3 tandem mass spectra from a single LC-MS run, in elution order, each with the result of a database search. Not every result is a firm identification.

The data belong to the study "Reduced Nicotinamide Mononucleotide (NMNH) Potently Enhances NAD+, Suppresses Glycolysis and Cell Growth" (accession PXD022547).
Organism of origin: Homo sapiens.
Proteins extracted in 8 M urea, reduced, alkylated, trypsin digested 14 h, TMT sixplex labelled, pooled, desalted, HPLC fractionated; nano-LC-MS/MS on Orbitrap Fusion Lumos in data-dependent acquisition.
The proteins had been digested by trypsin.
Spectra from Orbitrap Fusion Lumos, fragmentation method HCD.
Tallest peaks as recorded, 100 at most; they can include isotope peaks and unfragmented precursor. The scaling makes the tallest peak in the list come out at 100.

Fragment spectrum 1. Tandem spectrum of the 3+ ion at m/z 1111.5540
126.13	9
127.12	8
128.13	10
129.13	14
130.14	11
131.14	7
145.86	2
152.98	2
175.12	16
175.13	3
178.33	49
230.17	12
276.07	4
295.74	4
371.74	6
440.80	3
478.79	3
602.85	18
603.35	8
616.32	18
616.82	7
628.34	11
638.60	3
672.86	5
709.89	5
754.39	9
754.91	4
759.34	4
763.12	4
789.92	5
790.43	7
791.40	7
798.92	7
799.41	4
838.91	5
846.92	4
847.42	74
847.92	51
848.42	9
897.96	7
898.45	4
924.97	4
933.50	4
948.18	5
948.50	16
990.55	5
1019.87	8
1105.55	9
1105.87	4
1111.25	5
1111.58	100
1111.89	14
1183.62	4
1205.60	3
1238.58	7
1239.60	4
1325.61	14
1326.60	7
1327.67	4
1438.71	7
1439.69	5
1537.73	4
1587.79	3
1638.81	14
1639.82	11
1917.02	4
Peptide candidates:
#1 C[Carbamidomethyl]DVDIRK[TMT6plex]DLYANTVLSGGSTM[Oxidation]YPGIADR	fairly high, 90%
Peak labels: tag reporter = 126.13, tag reporter = 127.12, tag reporter = 128.13, tag reporter = 129.13, tag reporter = 130.14, tag reporter = 131.14, y1 = 175.12, whole tag = 230.17, b2 = 276.07, b8^2 = 616.32, b8^2 M+1 = 616.82, y6 = 628.34, b9^2 = 672.86, b10^2 = 754.39, b6 = 759.34, b11^2 = 789.92, b11^2 M+1 = 790.43, y7 = 791.40, y26^3 = 1019.87, p-H2O^3 = 1105.55, p-NH3^3 = 1105.87

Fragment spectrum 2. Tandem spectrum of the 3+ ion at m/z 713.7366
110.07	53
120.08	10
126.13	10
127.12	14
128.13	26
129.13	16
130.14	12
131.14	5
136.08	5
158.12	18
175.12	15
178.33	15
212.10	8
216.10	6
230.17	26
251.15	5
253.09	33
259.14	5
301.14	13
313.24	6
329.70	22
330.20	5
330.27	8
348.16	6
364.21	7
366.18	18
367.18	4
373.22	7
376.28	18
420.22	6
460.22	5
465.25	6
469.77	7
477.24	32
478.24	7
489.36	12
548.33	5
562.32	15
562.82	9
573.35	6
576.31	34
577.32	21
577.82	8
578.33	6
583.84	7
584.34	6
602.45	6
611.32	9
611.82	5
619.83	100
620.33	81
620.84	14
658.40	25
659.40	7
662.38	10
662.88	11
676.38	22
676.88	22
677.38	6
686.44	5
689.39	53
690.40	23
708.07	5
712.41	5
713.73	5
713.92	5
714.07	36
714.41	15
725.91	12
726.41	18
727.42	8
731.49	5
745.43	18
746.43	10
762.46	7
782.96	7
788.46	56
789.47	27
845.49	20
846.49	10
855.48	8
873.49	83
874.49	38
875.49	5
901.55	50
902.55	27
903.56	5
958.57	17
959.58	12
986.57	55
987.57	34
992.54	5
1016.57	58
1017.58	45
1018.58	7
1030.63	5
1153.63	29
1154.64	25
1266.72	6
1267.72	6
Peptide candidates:
#1 [TMT6plex]-LDK[Lactyl]SQIHDIVLVGGSTR	medium, 75%
#2 anything else	very low, 25%
Peak labels: immonium H = 110.07, tag reporter = 126.13, tag reporter = 127.12, tag reporter = 128.13, tag reporter = 129.13, tag reporter = 130.14, tag reporter = 131.14, y1 = 175.12, int. SQ = 216.10, whole tag = 230.17, int. IH = 251.15, int. HD = 253.09, y2-NH3 = 259.14, b3^2 = 329.70, b3^2 M+1 = 330.20, b4-H2O^2 = 364.21, int. IHD = 366.18, int. IHD M+1 = 367.18, b4^2 = 373.22, y4 = 420.22, y5-NH3 = 460.22, int. HDIV = 465.25, y5 = 477.24, y5 M+1 = 478.24, b7^2 = 562.32, b7^2 M+1 = 562.82, y6 = 576.31, y6 M+1 = 577.32, b8-NH3^2 = 611.32, b8-NH3^2 M+1 = 611.82, b8^2 = 619.83, b8^2 M+1 = 620.33, b8^2 M+2 = 620.84, b3 = 658.40, b3 M+1 = 659.40, b9^2 = 676.38, b9^2 M+1 = 676.88, b9^2 M+2 = 677.38, y7 = 689.39, y7 M+1 = 690.40, p-NH3^3 = 708.07, p^3 = 713.73, b10^2 = 725.91, b10^2 M+1 = 726.41, b4 = 745.43, b4 M+1 = 746.43, y8 = 788.46, y8 M+1 = 789.47, a5 = 845.49, a5 M+1 = 846.49, b5-H2O = 855.48, b5 = 873.49, b5 M+1 = 874.49, b5 M+2 = 875.49, y9 = 901.55, y9 M+1 = 902.55, y9 M+2 = 903.56, a6 = 958.57, a6 M+1 = 959.58, b6 = 986.57, b6 M+1 = 987.57, y10 = 1016.57, y10 M+1 = 1017.58, y10 M+2 = 1018.58, y11 = 1153.63, y11 M+1 = 1154.64, y12 = 1266.72, y12 M+1 = 1267.72

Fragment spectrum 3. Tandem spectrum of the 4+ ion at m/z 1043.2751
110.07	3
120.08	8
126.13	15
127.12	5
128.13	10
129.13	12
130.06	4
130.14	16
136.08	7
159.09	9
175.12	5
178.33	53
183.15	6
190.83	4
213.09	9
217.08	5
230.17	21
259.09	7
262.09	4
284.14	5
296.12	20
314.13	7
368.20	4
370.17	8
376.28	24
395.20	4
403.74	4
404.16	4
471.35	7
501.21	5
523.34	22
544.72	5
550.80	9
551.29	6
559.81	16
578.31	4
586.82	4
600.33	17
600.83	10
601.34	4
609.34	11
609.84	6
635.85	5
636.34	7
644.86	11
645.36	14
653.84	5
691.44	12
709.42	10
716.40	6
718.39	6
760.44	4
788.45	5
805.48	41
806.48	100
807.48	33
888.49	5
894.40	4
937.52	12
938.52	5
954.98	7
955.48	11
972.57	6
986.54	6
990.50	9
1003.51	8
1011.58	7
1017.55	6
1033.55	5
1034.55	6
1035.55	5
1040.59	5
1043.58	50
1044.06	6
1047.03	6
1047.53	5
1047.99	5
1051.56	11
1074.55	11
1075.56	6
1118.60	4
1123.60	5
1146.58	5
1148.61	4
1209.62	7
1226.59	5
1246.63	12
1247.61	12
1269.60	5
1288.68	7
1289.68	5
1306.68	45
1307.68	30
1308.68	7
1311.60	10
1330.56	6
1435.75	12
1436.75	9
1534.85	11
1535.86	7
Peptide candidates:
#1 K[TMT6plex]IGYNPDTVAFVPISGWNGDNM[Oxidation]LEPSANMPWFK[TMT6plex]	fairly high, 95%
Peak labels: immonium F = 120.08, tag reporter = 126.13, tag reporter = 127.12, tag reporter = 128.13, tag reporter = 129.13, tag reporter = 130.14, immonium Y = 136.08, immonium W = 159.09, int. PD = 213.09, whole tag = 230.17, int. NM[Oxidation] = 262.09, int. PW = 284.14, int. PDT-H2O = 296.12, int. PDT = 314.13, int. PSAN = 370.17, y1 = 376.28, y4^2 = 403.74, b2 = 471.35, int. PSANM = 501.21, y2 = 523.34, b8-H2O^2 = 550.80, b8-H2O^2 M+1 = 551.29, b8^2 = 559.81, b9-H2O^2 = 600.33, b9-H2O^2 M+1 = 600.83, b9-H2O^2 M+2 = 601.34, b9^2 = 609.34, b9^2 M+1 = 609.84, b10-H2O^2 = 635.85, b10-NH3^2 = 636.34, b10^2 = 644.86, b10^2 M+1 = 645.36, y9^2 = 653.84, b4 = 691.44, y3 = 709.42, b11^2 = 718.39, b5-NH3 = 788.45, b5 = 805.48, y4 = 806.48, y4 M+1 = 807.48, y5 = 937.52, y5 M+1 = 938.52, b7 = 1017.55, y6 = 1051.56, b8 = 1118.60, b19^2 = 1123.60, y8 = 1209.62, y9-H2O = 1288.68, y9-H2O M+1 = 1289.68, y9 = 1306.68, y9 M+1 = 1307.68, y9 M+2 = 1308.68, b12 = 1534.85, b12 M+1 = 1535.86